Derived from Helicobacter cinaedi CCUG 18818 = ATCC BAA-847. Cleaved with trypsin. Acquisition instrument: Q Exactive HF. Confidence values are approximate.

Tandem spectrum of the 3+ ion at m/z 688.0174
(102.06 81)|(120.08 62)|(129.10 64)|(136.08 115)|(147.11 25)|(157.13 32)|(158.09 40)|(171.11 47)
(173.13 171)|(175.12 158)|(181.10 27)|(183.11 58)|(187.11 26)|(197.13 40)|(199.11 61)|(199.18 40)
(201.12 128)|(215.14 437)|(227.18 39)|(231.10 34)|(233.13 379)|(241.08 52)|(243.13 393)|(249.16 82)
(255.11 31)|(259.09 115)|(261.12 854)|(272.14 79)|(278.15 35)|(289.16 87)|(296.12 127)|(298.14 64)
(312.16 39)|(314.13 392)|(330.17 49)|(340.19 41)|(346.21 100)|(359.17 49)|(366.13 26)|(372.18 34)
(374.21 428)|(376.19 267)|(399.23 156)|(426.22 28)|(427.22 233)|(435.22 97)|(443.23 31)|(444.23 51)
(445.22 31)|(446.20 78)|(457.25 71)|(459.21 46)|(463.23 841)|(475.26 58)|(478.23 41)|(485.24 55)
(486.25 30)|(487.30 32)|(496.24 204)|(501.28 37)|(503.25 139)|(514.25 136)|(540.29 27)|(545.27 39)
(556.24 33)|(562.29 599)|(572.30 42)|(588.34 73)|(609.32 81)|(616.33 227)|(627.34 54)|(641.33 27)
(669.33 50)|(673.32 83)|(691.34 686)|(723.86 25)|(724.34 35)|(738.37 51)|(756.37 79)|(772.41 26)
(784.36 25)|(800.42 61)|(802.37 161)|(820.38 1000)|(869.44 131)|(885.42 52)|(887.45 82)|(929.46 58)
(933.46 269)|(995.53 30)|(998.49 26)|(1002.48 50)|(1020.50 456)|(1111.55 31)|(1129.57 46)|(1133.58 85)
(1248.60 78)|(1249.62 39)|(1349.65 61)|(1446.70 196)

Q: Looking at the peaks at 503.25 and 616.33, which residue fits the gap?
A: A residue mass of 113.08, that of leucine or isoleucine (L/I), matches the observed gap of 113.08.

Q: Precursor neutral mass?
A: Taking the proton mass 1.00728 off the m/z and then multiplying by 3 gives 2061.030 Da.

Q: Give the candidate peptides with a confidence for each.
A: {"IEPYIPTDISIEEVSSNR": "near certain"}

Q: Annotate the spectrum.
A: 102.06 = Imm-E; 136.08 = Imm-Y; 158.09 = y1-NH3; 171.11 = internal-PT-CO; 173.13 = internal-IS-CO; 175.12 = y1; 181.10 = internal-PT-H2O; 183.11 = internal-IS-H2O; 187.11 = internal-VS; 199.11 = internal-PT; 201.12 = internal-IS; 215.14 = a2; 231.10 = internal-EE-CO; 233.13 = internal-PY-CO; 241.08 = internal-EE-H2O; 243.13 = b2; 259.09 = internal-EE; 261.12 = internal-PY; 272.14 = y2-NH3; 289.16 = y2; 296.12 = internal-PTD-H2O; 312.16 = internal-TDI-H2O; 314.13 = internal-PTD; 330.17 = internal-TDI; 359.17 = y3-NH3; 372.18 = internal-IEE; 374.21 = internal-PYI; 376.19 = y3; 427.22 = internal-IPTD; 446.20 = y4-NH3; 459.21 = internal-SIEE; 463.23 = y4; 475.26 = a4; 485.24 = b4-H2O; 503.25 = b4; 514.25 = internal-PTDIS; 545.27 = y5-NH3; 562.29 = y5; 572.30 = internal-PYIPT; 588.34 = a5; 616.33 = b5; 627.34 = internal-PTDISI; 673.32 = y6-H2O; 691.34 = y6; 723.86 = y13++; 802.37 = y7-H2O; 820.38 = y7; 929.46 = b8; 933.46 = y8; 1002.48 = y9-H2O; 1020.50 = y9; 1129.57 = b10; 1133.58 = y10; 1248.60 = y11; 1349.65 = y12; 1446.70 = y13

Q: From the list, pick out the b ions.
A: b2, b4, b5, b8 and b10.